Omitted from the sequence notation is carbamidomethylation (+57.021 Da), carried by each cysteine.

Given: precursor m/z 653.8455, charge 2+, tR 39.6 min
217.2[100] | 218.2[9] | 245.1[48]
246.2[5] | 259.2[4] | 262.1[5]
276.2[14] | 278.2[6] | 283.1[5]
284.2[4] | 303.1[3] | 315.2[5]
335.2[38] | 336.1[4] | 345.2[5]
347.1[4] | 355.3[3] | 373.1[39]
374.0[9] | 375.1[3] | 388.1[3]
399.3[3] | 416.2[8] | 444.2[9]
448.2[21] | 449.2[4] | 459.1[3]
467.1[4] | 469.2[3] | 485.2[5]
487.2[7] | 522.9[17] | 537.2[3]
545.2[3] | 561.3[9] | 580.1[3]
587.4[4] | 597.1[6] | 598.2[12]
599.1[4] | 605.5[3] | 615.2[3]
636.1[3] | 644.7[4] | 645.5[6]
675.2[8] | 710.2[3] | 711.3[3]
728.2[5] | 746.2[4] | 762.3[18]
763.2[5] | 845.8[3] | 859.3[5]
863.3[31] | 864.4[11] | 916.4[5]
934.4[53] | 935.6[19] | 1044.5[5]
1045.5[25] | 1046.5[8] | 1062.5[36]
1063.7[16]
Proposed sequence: PFQATSNLIGMK
Assignment confidence: 99%
Other contenders: none
Precursor mass error: +1.0 ppm
Bonds covered: 8 of 11
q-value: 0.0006
Measured neutral mass: 1305.676 Da
Interpreted peaks: y2 at 278.2; y3 at 335.2; y4 at 448.2; y5 at 561.3; y7 at 762.3; y8 at 863.3; y9 at 934.4; y10 at 1062.5; b2 at 245.1; b3 at 373.1; b4 at 444.2; b5 at 545.2; b7 at 746.2; b8 at 859.3; y9-H2O at 916.4; y10-H2O at 1044.5; y10-NH3 at 1045.5; y10-H2O^2 at 522.9; b6-NH3 at 615.2; b7-H2O at 728.2; a2 at 217.2; a3 at 345.2; a4 at 416.2; prec-H2O^2 at 644.7; b3 isotope at 374.0; y4 isotope at 449.2; y7 isotope at 763.2; y8 isotope at 864.4; y9 isotope at 935.6; y10-NH3 isotope at 1046.5; y10 isotope at 1063.7

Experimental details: Sample from Bacillus subtilis subsp. subtilis NCIB 3610 = ATCC 6051 = DSM 10. Enzyme: trypsin. Peptides were fragmented with HCD. Fragment m/z values are accurate only to about 0.5.